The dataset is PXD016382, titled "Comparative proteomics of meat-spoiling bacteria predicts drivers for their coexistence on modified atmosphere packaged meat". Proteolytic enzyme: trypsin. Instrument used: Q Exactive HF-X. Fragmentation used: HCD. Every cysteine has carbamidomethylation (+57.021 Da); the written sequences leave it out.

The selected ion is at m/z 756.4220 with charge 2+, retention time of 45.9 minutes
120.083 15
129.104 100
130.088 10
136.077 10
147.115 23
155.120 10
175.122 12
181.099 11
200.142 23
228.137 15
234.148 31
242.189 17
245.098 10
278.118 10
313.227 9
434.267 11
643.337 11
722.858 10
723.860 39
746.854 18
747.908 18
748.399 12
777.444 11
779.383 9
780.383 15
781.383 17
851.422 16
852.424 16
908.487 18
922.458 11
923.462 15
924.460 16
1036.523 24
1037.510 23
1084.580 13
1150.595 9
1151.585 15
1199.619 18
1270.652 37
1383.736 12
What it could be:
1. KLAYQMELTSLSK - 99%
Modified residues: none; Elemental formula: C67H114N16O21S; Calculated monoisotopic mass: 1510.8065 Da; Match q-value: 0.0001; From protein: BMC domain-containing protein (RAK27_04070, A0AAW9K267); Protein positions: 146-158; Organism: Carnobacterium maltaromaticum; Residues whose order the peaks leave open: Y4-Q5, E7-T9, S10-L11
Fragment annotation:
120.083 15 unknown
129.104 100 y(1)-18
130.088 10 y(1)-17
136.077 10 immonium Y
147.115 23 y(1)
155.120 10 unknown
175.122 12 unknown
181.099 11 unknown
200.142 23 unknown
228.137 15 unknown
234.148 31 y(2)
242.189 17 b(2)
245.098 10 unknown
278.118 10 unknown
313.227 9 b(3)
434.267 11 y(4)
643.337 11 unknown
722.858 10 unknown
723.860 39 unknown
746.854 18 unknown
747.908 18 parent-17^2+
748.399 12 unknown
777.444 11 y(7)
779.383 9 unknown
780.383 15 unknown
781.383 17 unknown
851.422 16 unknown
852.424 16 unknown
908.487 18 y(8)
922.458 11 unknown
923.462 15 unknown
924.460 16 unknown
1036.523 24 unknown
1037.510 23 unknown
1084.580 13 unknown
1150.595 9 unknown
1151.585 15 unknown
1199.619 18 y(10)
1270.652 37 y(11)
1383.736 12 y(12)